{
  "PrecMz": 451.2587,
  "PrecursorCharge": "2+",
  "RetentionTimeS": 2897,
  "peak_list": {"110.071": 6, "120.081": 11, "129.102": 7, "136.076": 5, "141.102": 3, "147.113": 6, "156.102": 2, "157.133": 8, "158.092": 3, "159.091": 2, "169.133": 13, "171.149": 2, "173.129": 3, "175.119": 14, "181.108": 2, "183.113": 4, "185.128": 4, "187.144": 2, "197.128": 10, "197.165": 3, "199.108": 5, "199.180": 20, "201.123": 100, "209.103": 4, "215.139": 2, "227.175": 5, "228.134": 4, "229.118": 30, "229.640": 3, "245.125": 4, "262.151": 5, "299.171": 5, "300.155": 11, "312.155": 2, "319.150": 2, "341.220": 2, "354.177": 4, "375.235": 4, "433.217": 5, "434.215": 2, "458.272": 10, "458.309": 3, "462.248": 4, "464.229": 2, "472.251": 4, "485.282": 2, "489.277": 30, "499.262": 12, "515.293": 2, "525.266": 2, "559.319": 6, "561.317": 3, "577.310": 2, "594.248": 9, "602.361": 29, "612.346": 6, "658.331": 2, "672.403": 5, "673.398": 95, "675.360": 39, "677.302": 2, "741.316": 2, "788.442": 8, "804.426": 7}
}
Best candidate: DIAINISR
Estimated confidence: 99%
Chemical formula: C38H68N12O13
Theoretical neutral mass: 900.5029 Da
Matched intensity: 57%
Bond coverage: 6 of 7
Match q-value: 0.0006
Species: Homo sapiens
Order taken from the database: D1-I2
Fragment ions:
175.119	y1
262.151	y2
375.235	y3
489.277	y4
602.361	y5
673.398	y6
229.118	b2
300.155	b3
158.092	y1-NH3
245.125	y2-NH3
472.251	y4-NH3
201.123	a2
157.133	internal IA-CO
185.128	internal IA
228.134	internal IN
299.171	internal AIN
341.220	internal INI

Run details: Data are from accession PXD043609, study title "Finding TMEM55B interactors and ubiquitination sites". The biological material was derived from Homo sapiens. The study asks how the lysosomal protein TMEM55B coordinates cellular responses to oxidative stress. GFP-tagged TMEM55B (wild type or the PPXY-motif mutant P66A) was immunoprecipitated from U2OS cells treated with or without sodium arsenite, and the interactors and ubiquitination sites of TMEM55B were identified by mass spectrometry. Conditions of this sample: strain: U2OS; material: cells; genotype: overexpression of TMEM55B-GFP; extract: GFP immunoprecipitation, gel bands. Digestion protease: trypsin. The fragmentation method was HCD, and the measurements were made on Orbitrap Fusion Lumos.